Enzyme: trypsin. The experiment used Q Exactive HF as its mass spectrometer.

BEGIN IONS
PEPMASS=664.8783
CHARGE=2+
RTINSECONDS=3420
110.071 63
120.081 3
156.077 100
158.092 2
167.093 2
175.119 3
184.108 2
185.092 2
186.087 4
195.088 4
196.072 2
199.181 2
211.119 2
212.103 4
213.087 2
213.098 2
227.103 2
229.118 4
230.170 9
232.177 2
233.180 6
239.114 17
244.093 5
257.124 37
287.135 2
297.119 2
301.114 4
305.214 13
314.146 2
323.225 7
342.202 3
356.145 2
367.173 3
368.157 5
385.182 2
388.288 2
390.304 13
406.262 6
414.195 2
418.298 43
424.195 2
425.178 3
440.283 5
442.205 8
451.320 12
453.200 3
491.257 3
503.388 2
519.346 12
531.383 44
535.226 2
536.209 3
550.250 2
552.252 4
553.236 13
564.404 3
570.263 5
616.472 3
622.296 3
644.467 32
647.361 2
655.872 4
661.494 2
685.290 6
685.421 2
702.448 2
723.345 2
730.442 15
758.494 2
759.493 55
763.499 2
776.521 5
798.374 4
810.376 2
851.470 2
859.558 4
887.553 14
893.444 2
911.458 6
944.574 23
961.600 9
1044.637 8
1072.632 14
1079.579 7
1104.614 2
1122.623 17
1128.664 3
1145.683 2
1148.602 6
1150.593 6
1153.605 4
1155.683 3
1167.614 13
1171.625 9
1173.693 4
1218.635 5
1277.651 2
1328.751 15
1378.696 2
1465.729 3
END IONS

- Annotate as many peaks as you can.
  y1 = 156.077, y2 = 257.124, y3 = 385.182, y4 = 442.205, y5 = 570.263, y6 = 685.290, y7 = 798.374, y8 = 911.458, b1 = 418.298, b2 = 531.383, b3 = 644.467, b4 = 759.493, b5 = 887.553, b6 = 944.574, b7 = 1072.632, y2-18 = 239.114, y3-18 = 367.173, y3-17 = 368.157, y4-18 = 424.195, y4-17 = 425.178, y5-18 = 552.252, y5-17 = 553.236, y8-18 = 893.444, a1 = 390.304, a2 = 503.388, a3 = 616.472, a5 = 859.558, a7 = 1044.637, precursor-18^2+ = 655.872, precursor = 1328.751, internal-QG-28 = 158.092, internal-QG = 186.087, internal-LD = 229.118, internal-DQ = 244.093, internal-GQT = 287.135, internal-DQG = 301.114, internal-QGQ = 314.146, internal-LLD = 342.202, internal-LDQG = 414.195, immonium H = 110.071, intact tag = 305.214

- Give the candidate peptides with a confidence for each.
  1. [+304.2071]-ILLDQGQTH (firm, 99%)